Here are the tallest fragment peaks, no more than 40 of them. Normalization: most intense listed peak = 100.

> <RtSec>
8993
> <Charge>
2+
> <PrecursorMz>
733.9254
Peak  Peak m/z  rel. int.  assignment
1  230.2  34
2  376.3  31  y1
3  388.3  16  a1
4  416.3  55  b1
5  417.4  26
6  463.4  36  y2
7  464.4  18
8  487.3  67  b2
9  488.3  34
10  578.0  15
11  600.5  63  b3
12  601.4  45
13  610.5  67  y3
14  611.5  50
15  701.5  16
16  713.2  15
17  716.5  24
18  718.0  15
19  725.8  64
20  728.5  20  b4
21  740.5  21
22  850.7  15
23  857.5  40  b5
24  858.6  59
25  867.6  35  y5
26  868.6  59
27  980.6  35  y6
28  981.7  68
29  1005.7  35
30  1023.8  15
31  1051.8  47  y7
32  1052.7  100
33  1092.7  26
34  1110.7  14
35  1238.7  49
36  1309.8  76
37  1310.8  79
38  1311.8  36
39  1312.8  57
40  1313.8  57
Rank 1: (tmt)-WALQEFSK(tmt)
Match probability: 99%
PTMs: a TMT 6/10/11-plex tag on the N-terminus and a TMT 6/10/11-plex tag on K8
Formula: C64[13C]8H109N13[15N]2O17
Monoisotopic mass: 1465.8335 Da
Intensity explained: 31%
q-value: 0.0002
Protein match: HAUS augmin-like complex subunit 4 (HAUS4, Q9H6D7)
Protein's organism: Homo sapiens

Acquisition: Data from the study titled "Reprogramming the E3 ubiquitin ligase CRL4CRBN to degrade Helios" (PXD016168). Sample source (organism): Homo sapiens. Recorded for this sample: run type: fraction series; strain: Jurkat; material: cells; health: T-cell acute lymphoblastic leukemia cell line; time: 4 hours; tmt channels: vehicle (DMSO) x3, ALV1 1 µM, ALV2 1 µM; fraction: 20. Proteins were digested with trypsin. How were the spectra acquired? On Orbitrap Fusion Lumos, using CID. Fragment m/z values are accurate only to about 0.5.